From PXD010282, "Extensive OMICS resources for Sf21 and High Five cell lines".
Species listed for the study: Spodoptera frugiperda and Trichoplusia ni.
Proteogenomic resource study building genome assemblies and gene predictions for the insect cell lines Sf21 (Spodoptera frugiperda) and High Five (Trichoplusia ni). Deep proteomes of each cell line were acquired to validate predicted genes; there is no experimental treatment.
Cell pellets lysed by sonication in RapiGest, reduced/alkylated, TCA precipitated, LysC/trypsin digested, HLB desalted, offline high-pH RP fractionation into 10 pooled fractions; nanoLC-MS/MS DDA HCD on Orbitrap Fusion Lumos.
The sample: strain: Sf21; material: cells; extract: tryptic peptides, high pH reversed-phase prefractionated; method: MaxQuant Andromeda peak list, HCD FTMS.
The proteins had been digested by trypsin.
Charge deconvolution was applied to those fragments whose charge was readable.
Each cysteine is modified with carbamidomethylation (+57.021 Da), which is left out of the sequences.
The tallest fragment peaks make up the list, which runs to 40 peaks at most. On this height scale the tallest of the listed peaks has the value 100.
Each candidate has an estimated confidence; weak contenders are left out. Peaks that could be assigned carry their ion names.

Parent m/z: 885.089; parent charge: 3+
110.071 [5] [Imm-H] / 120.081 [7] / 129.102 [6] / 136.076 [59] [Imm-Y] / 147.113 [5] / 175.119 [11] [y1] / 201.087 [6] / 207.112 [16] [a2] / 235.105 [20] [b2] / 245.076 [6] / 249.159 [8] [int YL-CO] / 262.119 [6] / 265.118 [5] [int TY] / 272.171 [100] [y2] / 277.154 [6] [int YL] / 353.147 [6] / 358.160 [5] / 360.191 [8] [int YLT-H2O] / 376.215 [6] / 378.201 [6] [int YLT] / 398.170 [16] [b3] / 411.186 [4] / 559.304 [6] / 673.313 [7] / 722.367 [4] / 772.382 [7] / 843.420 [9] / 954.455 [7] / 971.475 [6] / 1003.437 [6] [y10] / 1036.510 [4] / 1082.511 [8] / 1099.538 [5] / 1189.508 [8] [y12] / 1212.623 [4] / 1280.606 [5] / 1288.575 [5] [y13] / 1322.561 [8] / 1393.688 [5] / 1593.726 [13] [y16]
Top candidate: YAYLTYITAPHAVADTTGGGDQDPR
Confidence in the match: very likely
Also possible: none
Calculated mass: 2652.2456 Da
Intensity explained: 67%
Bonds covered: 8 of 24
Measured neutral mass: 2652.245 Da